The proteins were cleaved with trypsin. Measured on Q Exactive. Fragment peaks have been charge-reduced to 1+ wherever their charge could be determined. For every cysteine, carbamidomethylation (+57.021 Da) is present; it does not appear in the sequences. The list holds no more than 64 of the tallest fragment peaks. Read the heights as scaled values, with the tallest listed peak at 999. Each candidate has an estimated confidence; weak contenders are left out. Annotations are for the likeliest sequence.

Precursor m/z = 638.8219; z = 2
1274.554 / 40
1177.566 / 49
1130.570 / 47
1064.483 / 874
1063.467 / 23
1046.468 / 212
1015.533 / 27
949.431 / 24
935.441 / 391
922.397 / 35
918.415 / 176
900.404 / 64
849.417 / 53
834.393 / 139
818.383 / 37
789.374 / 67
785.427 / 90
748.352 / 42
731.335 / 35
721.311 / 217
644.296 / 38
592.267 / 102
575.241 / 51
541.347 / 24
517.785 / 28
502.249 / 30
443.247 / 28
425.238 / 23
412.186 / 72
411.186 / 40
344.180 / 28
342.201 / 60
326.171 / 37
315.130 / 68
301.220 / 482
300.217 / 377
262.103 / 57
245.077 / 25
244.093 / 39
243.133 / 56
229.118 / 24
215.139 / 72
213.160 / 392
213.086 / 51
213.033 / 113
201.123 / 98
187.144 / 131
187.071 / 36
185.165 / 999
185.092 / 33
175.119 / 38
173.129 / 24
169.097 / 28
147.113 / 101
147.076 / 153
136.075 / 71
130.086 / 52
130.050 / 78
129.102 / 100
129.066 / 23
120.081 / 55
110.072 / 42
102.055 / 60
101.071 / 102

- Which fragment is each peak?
  147.076 [y1] | 262.103 [y2] | 592.267 [y5] | 721.311 [y6] | 834.393 [y7] | 935.441 [y8] | 1064.483 [y9] | 1177.566 [y10] | 213.160 [b2] | 342.201 [b3] | 443.247 [b4] | 1015.533 [b9] | 1130.570 [b10] | 129.066 [y1-18] | 130.050 [y1-17] | 244.093 [y2-18] | 245.077 [y2-17] | 575.241 [y5-17] | 918.415 [y8-17] | 1046.468 [y9-18] | 425.238 [b4-18] | 185.165 [a2] | 187.144 [int TL-28] | 215.139 [int TL] | 243.133 [int IE] | 326.171 [int IET-18] | 344.180 [int IET] | 101.071 [Imm-Q] | 102.055 [Imm-E]

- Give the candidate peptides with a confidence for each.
  VIETLERSSDQ (confidence 0.99)

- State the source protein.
  Bri3-binding protein (bri3bp, A2CEA9), residues 224 to 234.